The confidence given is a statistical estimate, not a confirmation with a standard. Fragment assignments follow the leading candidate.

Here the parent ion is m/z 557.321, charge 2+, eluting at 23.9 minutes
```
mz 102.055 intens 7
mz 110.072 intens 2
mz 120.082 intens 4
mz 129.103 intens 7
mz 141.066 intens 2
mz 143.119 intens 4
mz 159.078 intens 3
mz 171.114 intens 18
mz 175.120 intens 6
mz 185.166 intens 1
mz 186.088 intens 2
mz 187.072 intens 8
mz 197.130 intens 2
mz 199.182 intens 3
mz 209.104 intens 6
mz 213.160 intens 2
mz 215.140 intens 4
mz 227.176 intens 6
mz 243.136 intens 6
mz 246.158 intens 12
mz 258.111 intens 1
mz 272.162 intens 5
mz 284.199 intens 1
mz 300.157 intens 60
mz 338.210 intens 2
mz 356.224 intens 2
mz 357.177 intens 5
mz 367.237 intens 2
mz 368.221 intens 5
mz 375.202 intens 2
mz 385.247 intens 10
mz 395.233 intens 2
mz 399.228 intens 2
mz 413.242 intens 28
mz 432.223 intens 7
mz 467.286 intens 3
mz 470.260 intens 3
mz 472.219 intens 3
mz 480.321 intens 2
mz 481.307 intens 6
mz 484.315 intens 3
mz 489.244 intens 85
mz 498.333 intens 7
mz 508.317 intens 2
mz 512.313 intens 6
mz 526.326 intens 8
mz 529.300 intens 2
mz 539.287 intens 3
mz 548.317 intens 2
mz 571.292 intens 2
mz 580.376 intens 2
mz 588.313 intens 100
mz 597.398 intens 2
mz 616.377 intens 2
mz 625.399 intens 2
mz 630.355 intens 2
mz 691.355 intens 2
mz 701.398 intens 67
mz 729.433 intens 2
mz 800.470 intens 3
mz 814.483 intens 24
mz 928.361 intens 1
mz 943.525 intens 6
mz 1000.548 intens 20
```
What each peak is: 175.120 = y1, 246.158 = y2, 375.202 = y3, 432.223 = y4, 489.244 = y5, 588.313 = y6, 701.398 = y7, 814.483 = y8, 943.525 = y9, 1000.548 = y10, 171.114 = b2, 300.157 = b3, 413.242 = b4, 526.326 = b5, 625.399 = b6, 472.219 = y5-NH3, 571.292 = y6-NH3, 399.228 = y8-NH3++, 395.233 = b4-H2O, 508.317 = b5-H2O, 143.119 = a2, 272.162 = a3, 385.247 = a4, 498.333 = a5, 597.398 = a6, 548.317 = parent-H2O++, 159.078 = internal GE-CO, 185.166 = internal LV-CO, 187.072 = internal GE, 199.182 = internal LL-CO, 213.160 = internal LV, 215.140 = internal EL-CO, 227.176 = internal LL, 243.136 = internal EL, 258.111 = internal GEA, 102.055 = imm E
Best hit: LGELLVGGEAR 0.99
Formula: C48H84N14O16; Theoretical neutral mass: 1112.6190 Da; Explained intensity: 86%; Cleavages seen: 10 of 10; From protein: Glutamyl-tRNA reductase (hemA, A0A4P6HLU0); Protein positions: 31-41; Stretches of unproven order: none

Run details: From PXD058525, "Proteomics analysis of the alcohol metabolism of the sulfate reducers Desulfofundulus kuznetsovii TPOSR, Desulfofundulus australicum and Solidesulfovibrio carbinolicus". Sample conditions: material: cells; genotype: wild type; treatment: electron donor: ethanol; dose: 20 mM; medium: sulfate basal medium with cobalt and vitamin B12; time: mid-exponential phase. Digest: trypsin. Peptides were fragmented with HCD and the spectra were recorded on Orbitrap Exploris 480.